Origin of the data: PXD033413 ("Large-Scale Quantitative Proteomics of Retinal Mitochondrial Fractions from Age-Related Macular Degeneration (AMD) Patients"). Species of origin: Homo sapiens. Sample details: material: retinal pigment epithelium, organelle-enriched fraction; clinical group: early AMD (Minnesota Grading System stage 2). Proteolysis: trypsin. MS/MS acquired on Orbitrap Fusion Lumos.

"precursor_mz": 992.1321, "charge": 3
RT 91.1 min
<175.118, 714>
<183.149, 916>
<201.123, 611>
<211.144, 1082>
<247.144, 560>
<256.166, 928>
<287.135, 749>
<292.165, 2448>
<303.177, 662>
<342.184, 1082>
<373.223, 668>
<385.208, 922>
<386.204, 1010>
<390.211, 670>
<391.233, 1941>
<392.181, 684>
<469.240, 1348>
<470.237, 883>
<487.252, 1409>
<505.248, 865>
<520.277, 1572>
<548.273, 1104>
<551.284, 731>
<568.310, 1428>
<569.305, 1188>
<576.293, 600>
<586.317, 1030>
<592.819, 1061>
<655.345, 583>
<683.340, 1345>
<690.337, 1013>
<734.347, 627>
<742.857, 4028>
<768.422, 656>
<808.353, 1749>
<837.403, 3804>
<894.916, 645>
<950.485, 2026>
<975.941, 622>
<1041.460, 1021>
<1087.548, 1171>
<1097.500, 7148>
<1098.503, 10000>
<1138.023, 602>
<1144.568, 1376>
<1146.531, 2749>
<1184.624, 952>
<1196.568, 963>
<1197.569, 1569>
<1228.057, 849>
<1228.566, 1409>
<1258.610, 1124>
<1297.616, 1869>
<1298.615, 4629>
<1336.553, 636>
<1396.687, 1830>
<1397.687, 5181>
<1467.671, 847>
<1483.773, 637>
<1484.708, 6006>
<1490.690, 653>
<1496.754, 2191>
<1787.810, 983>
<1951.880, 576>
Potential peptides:
  YKVEYPIMYSTDPENGHIFNC[Carbamidomethyl]IQR (prob. 0.99)
Elemental formula: C133H196N34O40S2; Precursor mass error: -1.5 ppm; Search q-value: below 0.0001; Source protein: Glutathione S-transferase 3, mitochondrial (MGST3, O14880); Position in protein: 36-59; Protein's organism: Homo sapiens; Observed mass: 2973.374 Da
Assigned peaks: 175.118: y1+, 292.165: b2+, 303.177: y2+, 342.184: int(PIM), 373.223: b3-H2O+, 391.233: b3+, 392.181: int(VEY), 505.248: int(YPIM), 520.277: b4+, 576.293: y4+, 655.345: a5+, 683.340: b5+, 690.337: y5+, 734.347: y12-NH3++, 742.857: y12++, 837.403: y6+, 950.485: y7+, 975.941: y16++, 1041.460: y17++, 1087.548: y8+, 1138.023: y19-NH3++, 1144.568: y9+, 1146.531: y19++, 1228.057: y20++, 1228.566: y20++ isotope, 1258.610: y10+, 1467.671: y12-NH3+, 1484.708: y12+, 1490.690: b12+, 1787.810: y15+
Further peaks fit a co-eluting peptide: TVTNAVVTVPAYFNDSQR, charge 2, m/z 991.50; its peaks: 201.123: b2+, 390.211: y3+, 487.252: b5+, 586.317: b6+, 1097.500: y9+, 1196.568: y10+, 1297.616: y11+, 1396.687: y12+